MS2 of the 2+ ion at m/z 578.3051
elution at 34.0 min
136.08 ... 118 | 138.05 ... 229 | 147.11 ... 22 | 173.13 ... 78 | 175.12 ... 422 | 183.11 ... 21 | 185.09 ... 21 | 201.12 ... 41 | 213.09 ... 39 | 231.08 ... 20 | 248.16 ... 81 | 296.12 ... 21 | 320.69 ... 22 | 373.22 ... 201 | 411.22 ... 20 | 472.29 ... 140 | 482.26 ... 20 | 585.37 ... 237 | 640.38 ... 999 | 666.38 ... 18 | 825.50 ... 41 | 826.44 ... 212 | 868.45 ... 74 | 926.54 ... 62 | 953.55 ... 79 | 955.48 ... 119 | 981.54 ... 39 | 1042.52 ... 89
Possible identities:
* LSEGEPAVPTR	0.99
Mods: none
Error: +2.2 ppm
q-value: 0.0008
Peak labels: 175.12 -> y1 +R, 373.22 -> y3 +PT, 472.29 -> y4 +V, 640.38 -> y6 +PA, 320.69 -> y6^2, 826.44 -> y8 +GE, 955.48 -> y9 +E, 1042.52 -> y10 +S, 201.12 -> b2 +LS, 183.11 -> b2-H2O, 173.13 -> a2

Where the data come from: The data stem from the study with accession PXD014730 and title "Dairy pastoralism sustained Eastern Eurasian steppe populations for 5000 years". Recorded for this sample: organism: Homo sapiens (ancient); material: dental calculus; extract: demineralized, SP3 protein extraction. Protease used: trypsin. The mass spectrometer used for acquisition was Q Exactive.